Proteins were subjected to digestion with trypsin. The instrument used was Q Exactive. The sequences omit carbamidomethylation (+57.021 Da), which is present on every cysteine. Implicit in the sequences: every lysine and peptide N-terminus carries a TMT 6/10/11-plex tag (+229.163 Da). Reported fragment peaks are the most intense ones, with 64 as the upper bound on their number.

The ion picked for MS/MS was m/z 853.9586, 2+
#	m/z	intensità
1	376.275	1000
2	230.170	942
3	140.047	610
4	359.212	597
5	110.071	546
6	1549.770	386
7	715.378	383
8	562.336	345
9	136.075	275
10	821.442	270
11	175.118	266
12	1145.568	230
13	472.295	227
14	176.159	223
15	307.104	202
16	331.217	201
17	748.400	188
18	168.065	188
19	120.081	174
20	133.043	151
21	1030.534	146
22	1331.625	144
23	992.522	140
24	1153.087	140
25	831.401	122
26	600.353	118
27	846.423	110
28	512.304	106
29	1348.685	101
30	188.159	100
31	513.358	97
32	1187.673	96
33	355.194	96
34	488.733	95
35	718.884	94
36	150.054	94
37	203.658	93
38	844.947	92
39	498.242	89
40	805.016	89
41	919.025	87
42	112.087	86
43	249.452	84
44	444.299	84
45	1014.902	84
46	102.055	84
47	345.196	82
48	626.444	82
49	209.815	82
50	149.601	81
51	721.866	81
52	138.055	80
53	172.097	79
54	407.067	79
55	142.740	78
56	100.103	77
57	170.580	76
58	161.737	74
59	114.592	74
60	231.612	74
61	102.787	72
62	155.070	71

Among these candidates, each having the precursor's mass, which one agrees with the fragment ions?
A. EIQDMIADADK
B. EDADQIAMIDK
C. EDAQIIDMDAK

A fits best.

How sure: 0.99
Peak annotations: imm(E) = 102.055, cleaved tag = 230.170, a(1) = 331.217, b(1) = 359.212, y(1) = 376.275, a(2) = 444.299, b(2) = 472.295, y(3) = 562.336, b(3) = 600.353, b(4) = 715.378, y(5) = 748.400, precursor-H2O^2 = 844.947, b(5) = 846.423, y(7) = 992.522, b(7) = 1030.534, b(8) = 1145.568, b(10) = 1331.625, y(10) = 1348.685